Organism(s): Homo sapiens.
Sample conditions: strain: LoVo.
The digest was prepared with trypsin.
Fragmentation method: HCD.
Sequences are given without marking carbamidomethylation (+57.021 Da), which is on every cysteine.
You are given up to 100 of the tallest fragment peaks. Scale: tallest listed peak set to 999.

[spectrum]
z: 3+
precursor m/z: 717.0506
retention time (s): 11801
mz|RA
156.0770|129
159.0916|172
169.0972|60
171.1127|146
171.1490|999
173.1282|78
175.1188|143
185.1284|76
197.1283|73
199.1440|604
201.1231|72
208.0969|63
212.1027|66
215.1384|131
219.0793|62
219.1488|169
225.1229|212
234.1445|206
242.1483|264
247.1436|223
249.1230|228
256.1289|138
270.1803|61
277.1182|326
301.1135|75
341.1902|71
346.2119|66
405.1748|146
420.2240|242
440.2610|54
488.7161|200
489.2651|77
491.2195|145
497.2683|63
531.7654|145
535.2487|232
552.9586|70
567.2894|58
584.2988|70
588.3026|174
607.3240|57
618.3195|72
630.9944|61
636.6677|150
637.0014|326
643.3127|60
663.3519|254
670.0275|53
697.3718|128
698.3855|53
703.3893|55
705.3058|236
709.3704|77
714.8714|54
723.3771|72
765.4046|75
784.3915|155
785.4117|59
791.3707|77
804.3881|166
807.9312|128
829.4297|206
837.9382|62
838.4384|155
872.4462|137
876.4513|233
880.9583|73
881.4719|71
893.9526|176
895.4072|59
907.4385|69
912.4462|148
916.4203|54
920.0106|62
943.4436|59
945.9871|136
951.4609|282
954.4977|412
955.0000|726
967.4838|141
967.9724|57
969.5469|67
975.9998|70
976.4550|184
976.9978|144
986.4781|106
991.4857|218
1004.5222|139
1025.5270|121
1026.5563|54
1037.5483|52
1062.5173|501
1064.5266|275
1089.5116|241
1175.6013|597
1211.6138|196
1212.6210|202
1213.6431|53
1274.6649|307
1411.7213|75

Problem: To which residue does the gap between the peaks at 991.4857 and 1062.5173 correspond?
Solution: The residue matching the gap of 71.0316 is alanine (A), residue mass 71.0371.

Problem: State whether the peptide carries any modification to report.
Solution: Yes, the peptide bears carbamylation on the N-terminus.

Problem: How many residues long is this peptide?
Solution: It has 18 residues.

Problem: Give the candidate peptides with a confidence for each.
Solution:
  (+43.01)-VVFEQTKVIADNVKDWSK (0.95)

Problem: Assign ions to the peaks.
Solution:
mz,ion
159.0916,imm W
234.1445,y2
242.1483,b2
301.1135,int ADN
405.1748,int FEQ
420.2240,y3
531.7654,y9++
535.2487,y4
588.3026,y10++
636.6677,y16+++
637.0014,y16+++ iso1
663.3519,y5
807.9312,b14++
872.4462,y15-NH3++
876.4513,y7
880.9583,y15++
945.9871,y16-NH3++
954.4977,y16++
955.0000,y16++ iso1
991.4857,y8
1062.5173,y9
1175.6013,y10
1274.6649,y11